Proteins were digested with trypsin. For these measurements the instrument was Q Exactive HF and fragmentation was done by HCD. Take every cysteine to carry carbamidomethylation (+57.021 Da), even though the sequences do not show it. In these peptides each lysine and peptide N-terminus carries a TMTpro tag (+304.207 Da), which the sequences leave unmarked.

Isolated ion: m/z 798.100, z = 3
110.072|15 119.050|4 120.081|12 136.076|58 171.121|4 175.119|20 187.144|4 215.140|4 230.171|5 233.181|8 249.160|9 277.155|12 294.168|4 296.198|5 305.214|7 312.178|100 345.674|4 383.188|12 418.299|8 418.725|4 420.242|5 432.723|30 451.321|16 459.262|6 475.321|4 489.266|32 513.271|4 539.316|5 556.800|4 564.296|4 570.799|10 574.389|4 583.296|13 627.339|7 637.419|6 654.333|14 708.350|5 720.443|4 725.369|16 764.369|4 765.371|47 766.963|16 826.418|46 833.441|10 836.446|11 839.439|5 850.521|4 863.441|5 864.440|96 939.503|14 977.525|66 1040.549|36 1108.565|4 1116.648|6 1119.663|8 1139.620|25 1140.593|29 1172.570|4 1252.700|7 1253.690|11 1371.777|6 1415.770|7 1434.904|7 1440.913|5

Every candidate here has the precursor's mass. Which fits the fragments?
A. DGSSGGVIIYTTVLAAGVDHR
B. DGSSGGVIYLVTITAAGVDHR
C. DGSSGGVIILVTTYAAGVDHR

Result: B, DGSSGGVIYLVTITAAGVDHR.

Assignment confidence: very strong, 99%
Labelled peaks:
imm(H)	110.072
imm(Y)	136.076
y1	175.119
int TI-CO	187.144
int TI	215.140
int IY-CO	249.160
int IY	277.155
y2-H2O	294.168
cleaved tag	305.214
y2	312.178
b1	420.242
b3	564.296
y5	583.296
y6	654.333
b5	708.350
y7	725.369
b6	765.371
y8	826.418
a7	836.446
b7	864.440
y9	939.503
b8	977.525
y10	1040.549
y11	1139.620
b9	1140.593
y12	1252.700
y13	1415.770